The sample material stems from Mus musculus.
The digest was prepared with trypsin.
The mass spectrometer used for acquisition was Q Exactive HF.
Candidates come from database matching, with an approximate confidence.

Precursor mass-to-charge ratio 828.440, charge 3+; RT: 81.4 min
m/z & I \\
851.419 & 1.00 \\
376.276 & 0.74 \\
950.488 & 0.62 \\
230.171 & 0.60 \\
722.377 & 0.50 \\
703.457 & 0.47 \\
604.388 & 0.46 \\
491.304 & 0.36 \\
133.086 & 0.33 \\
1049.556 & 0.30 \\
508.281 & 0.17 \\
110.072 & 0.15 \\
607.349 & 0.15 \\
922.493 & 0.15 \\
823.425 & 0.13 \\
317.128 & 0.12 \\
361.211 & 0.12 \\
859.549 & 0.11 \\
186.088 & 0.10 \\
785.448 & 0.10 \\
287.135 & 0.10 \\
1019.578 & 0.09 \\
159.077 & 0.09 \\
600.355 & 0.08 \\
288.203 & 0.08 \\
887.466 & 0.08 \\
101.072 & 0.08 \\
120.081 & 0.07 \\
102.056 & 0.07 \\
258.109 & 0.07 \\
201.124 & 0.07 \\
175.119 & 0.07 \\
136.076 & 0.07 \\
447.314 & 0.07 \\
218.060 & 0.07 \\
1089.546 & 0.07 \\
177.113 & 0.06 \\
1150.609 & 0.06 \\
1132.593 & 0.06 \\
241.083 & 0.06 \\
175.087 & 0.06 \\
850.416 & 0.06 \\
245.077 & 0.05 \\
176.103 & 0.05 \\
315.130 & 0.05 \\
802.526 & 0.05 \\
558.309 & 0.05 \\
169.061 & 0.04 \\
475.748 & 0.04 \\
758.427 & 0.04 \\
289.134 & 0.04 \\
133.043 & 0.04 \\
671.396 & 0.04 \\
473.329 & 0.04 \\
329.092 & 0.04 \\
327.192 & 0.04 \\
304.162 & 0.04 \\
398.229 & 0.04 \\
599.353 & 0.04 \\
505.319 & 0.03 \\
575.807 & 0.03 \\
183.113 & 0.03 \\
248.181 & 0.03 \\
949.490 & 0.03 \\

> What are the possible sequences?
[+229.1629]-MFVDEVVTGQEC[+57.0215]GVVLDK[+229.1629] [0.99]

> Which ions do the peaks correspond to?
b5	851.42
y1	376.28
b6	950.49
tag ion	230.17
b4	722.38
y4	703.46
y3	604.39
y2	491.30
b7	1049.56
b2	508.28
b3	607.35
a6	922.49
a5	823.43
int(C[+57.0215]GV)	317.13
b1	361.21
y6	859.55
int(GQ)	186.09
int(TGQ)	287.14
y7	1019.58
int(TG)	159.08
imm(Q)	101.07
imm(F)	120.08
imm(E)	102.06
int(QE)	258.11
int(VT)	201.12
int(C[+57.0215]G)	218.06
b8	1150.61
b8-H2O	1132.59
int(DE)	245.08
int(GQE)	315.13
y5	802.53
imm(C(cam))	133.04
int(VT-H2O)	183.11